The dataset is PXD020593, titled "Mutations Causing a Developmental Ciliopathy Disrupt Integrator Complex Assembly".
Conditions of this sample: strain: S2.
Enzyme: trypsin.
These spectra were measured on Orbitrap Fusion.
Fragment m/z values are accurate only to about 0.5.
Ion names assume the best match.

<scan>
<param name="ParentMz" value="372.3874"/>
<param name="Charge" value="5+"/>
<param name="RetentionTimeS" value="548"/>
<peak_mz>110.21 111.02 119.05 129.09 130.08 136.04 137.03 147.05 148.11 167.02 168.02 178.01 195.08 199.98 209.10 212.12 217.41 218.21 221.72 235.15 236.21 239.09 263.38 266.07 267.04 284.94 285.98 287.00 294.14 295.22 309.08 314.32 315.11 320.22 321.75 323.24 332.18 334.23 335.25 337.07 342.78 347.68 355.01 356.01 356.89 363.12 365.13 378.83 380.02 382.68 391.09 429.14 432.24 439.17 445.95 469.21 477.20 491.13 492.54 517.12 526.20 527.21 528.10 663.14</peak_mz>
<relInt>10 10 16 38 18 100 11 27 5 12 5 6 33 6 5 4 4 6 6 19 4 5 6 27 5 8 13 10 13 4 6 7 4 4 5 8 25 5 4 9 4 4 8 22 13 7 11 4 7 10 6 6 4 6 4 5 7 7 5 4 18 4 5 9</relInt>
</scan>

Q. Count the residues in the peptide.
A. 17 residues.

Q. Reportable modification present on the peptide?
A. No.

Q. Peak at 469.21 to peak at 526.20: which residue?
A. The observed gap, 56.99, agrees with the residue mass of glycine (G), 57.02.

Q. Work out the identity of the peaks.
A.
- y1 +K, 147.05
- y2 +A, 218.21
- y3 +N, 332.18
- y4 +H, 469.21
- y5 +G, 526.20
- y6 +H, 663.14
- y7^2 +T, 382.68
- b3 +YVG, 320.22
- b5 +HA, 528.10
- y1-18, 129.09
- a2 or y4^2, 235.15
- immonium H, 110.21
- immonium Y, 136.04
- y5 13C, 527.21

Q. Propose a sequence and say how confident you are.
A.
1. YVGHAPNQNLTHGHNAK - 0.99

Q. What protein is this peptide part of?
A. Paired amphipathic helix protein Sin3a (Sin3A, A0A0B4K765, Drosophila melanogaster), residues 813 to 829.

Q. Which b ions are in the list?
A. b3 and b5.